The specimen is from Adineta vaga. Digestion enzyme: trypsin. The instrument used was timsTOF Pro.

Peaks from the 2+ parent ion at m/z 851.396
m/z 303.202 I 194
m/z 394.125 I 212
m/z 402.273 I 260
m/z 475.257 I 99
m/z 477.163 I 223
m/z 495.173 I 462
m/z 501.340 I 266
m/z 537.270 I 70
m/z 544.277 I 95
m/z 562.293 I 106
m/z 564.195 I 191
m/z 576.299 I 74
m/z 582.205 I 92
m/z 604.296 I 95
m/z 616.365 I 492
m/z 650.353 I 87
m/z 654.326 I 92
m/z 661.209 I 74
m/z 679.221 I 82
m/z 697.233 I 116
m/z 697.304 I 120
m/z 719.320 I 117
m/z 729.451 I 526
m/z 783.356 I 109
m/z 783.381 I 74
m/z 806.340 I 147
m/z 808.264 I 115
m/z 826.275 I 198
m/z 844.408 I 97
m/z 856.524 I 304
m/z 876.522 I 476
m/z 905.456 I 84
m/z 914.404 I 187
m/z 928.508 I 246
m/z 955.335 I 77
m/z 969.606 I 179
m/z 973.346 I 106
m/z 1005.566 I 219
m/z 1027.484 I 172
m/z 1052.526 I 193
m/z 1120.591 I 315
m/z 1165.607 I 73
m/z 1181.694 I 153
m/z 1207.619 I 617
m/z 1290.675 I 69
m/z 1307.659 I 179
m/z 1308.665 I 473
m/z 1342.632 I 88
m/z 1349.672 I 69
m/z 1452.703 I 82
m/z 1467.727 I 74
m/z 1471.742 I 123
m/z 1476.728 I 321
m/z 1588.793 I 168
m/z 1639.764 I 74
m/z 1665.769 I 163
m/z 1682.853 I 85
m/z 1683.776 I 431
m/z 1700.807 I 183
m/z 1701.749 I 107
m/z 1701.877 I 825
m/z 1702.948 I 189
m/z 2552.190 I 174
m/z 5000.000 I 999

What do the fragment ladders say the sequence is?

The precursor at m/z 851.396 with charge 2+ has a neutral mass of 1700.777 Da.

y series read C-terminus first; origin at water plus a proton (19.018):
y(n) 303.202: +284.184 = a mass that would fit K + R
y(n) 402.273: +99.071 = V
y(n) 501.340: +99.067 = V
y(n) 616.365: +115.025 = D
y(n) 729.451: +113.086 = L/I
y(n) 876.522: +147.071 = F
y(n) 1005.566: +129.044 = E
y(n) 1120.591: +115.025 = D
y(n) 1207.619: +87.028 = S
y(n) 1308.665: +101.046 = T
y(n) 1471.742: +163.077 = Y
End of the y ladder to MH+: 230.04 = tentatively D + D

Series: b; read from: N-terminus; start: a proton (1.007):
b(n) 394.125: +393.118 = an unresolved gap
b(n) 495.173: +101.048 = T
b(n) 582.205: +87.032 = S
b(n) 697.233: +115.028 = D
b(n) 826.275: +129.042 = E
b(n) 973.346: +147.071 = F

What the steps support is (230.04 Da)YTSDEFLDVV(284.184 Da); they leave the rest open. Leu and Ile weigh the same, so both are written L.

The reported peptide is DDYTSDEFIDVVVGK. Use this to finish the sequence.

The gap of 230.04 is DD, calculated 230.054.
The gap of 284.184 is VGK, calculated 284.185.
Whole peptide: calculated 1700.778 Da, measured 1700.777.

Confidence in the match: 99%
Assignments: 303.202 -> y3, 394.125 -> b3, 402.273 -> y4, 475.257 -> FIDV internal, 477.163 -> b4-H2O, 495.173 -> b4, 501.340 -> y5, 564.195 -> b5-H2O, 582.205 -> b5, 616.365 -> y6, 679.221 -> b6-H2O, 697.233 -> b6, 729.451 -> y7, 808.264 -> b7-H2O, 826.275 -> b7, 876.522 -> y8, 955.335 -> b8-H2O, 973.346 -> b8, 1005.566 -> y9, 1120.591 -> y10, 1207.619 -> y11, 1290.675 -> y12-H2O, 1308.665 -> y12, 1471.742 -> y13